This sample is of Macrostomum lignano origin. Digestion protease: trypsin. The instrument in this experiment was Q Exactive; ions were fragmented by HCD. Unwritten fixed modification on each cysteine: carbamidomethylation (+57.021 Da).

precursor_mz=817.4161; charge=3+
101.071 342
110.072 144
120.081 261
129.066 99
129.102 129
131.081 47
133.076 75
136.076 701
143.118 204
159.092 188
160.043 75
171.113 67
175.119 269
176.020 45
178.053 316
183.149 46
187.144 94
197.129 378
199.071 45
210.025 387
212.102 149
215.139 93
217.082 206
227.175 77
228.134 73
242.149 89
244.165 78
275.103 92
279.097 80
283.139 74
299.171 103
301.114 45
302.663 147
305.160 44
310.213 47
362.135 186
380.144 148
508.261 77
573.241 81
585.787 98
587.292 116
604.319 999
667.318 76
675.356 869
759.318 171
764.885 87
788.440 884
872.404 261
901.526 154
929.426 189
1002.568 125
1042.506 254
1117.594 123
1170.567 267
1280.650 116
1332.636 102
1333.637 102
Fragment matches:
* 175.119 = y1
* 604.319 = y5
* 302.663 = y5++
* 675.356 = y6
* 788.440 = y7
* 901.526 = y8
* 1002.568 = y9
* 1117.594 = y10
* 1280.650 = y11
* 129.066 = b2
* 573.241 = b6
* 759.318 = b7
* 872.404 = b8
* 929.426 = b9
* 1042.506 = b10
* 1170.567 = b11
* 585.787 = b11++
* 1333.637 = b12
* 667.318 = b12++
* 305.160 = y2-NH3
* 587.292 = y5-NH3
* 101.071 = a2
* 143.118 = int(IG-CO)
* 171.113 = int(IG)
* 187.144 = int(TL-CO)
* 197.129 = int(TL-H2O)
* 199.071 = int(DT-H2O)
* 212.102 = int(PN)
* 215.139 = int(TL)
* 217.082 = int(DT)
* 227.175 = int(LL)
* 242.149 = int(LQ)
* 279.097 = int(YD)
* 283.139 = int(APN)
* 299.171 = int(GLQ)
* 362.135 = int(YDT-H2O)
* 380.144 = int(YDT)
* 110.072 = imm(H)
* 120.081 = imm(F)
* 136.076 = imm(Y)
* 159.092 = imm(W)
Candidates: {"AGSGYHWIGLQYDTLLAPNAFR": "firm, 99%"}
Mods: none
Formula: C114H164N30O31
Theoretical neutral mass: 2449.2179 Da
Mass error: +3.5 ppm
Bonds covered: 14 of 21
Order not fixed by the main ion series: A1-G2, S3-H6, P18-F21